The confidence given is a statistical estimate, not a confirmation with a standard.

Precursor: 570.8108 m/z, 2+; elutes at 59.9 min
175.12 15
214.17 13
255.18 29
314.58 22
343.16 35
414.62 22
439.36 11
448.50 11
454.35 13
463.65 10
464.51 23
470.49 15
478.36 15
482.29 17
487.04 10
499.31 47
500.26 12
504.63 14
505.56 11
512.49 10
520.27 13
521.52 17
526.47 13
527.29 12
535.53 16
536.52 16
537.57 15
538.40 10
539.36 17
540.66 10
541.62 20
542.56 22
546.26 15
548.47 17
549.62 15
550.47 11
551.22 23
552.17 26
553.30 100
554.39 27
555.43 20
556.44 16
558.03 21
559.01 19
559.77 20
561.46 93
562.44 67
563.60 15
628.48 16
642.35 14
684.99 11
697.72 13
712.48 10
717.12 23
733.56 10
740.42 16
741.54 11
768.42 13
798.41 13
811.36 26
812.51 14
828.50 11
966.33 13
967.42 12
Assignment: VNVAEERPAR
ID confidence: 99%
Mods: none; Intensity explained: 24%; Bond coverage: 7 of 9; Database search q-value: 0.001; From protein: RNA-binding protein cp31b (KIW84_041942, A0A9D4XD05); Taxon: Pisum sativum; Order not shown by the fragments: A4-E5, P8-A9
Peak assignments:
175.12: y1
343.16: y3
499.31: y4
628.48: y5
828.50: y7
521.52: y9++
214.17: b2
642.35: b6
798.41: b7
482.29: y4-NH3
561.46: precursor-H2O++
500.26: y4 iso1

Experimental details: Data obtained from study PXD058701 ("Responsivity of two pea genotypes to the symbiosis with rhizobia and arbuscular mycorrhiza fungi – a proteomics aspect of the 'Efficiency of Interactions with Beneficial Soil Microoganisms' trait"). Sample: Lathyrus oleraceus. Sample conditions: strain: k-3358 (low responsive); material: root; treatment: Rhizobium leguminosarum bv. viciae RCAM 1026 + arbuscular mycorrhizal fungi; time: 4 weeks growth; medium: non-sterile soil. The proteins were cleaved with trypsin. Mass spectrometer: LTQ Orbitrap. Fragmentation method: CID. Expect fragment mass errors of up to 0.5 m/z.